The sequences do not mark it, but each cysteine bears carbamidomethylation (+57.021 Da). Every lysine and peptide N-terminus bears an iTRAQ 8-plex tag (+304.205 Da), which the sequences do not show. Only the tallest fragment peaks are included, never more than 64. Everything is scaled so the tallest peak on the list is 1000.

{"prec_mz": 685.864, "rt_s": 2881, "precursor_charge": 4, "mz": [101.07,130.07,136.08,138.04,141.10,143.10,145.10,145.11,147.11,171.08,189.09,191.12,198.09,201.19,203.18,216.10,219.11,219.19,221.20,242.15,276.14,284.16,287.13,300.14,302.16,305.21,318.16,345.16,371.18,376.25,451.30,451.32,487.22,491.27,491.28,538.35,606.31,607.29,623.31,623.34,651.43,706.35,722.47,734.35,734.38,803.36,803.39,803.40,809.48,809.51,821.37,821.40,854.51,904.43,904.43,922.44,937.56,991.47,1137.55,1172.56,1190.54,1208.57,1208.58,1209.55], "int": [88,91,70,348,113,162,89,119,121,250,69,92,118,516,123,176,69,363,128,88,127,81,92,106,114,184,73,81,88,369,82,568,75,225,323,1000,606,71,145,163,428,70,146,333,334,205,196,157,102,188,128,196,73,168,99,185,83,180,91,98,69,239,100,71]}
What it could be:
- ADDQSTSQAFSTLFQSALSK, probability 0.99
PTMs: only the fixed ones | Theoretical neutral mass: 2739.4177 Da | Bond coverage: 14 of 19 | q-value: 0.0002 | Neutral mass: 2739.427 Da
Annotation: internal-AF 219.11, internal-SQA 287.13, intact tag 305.21, b1+ 376.25, y1+ 451.32, b2+ 491.28, y2+ 538.35, b3+ 606.31, y3+ 651.43, y4+ 722.47, b4+ 734.35, b5-H2O+ 803.39, y5+ 809.51, b5+ 821.40, b6-H2O+ 904.43, b6+ 922.44, y6+ 937.56, b7-H2O+ 991.47, b8+ 1137.55, b9-H2O+ 1190.54, b9+ 1208.57

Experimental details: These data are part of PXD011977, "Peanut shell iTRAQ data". Species of origin: Arachis hypogaea. Experimental condition: run type: fraction series; material: shell; extract: high-pH reversed-phase peptide fraction; itraq channels: mixed treatment conditions. The enzyme used for digestion was trypsin. The spectra were recorded on TripleTOF 5600.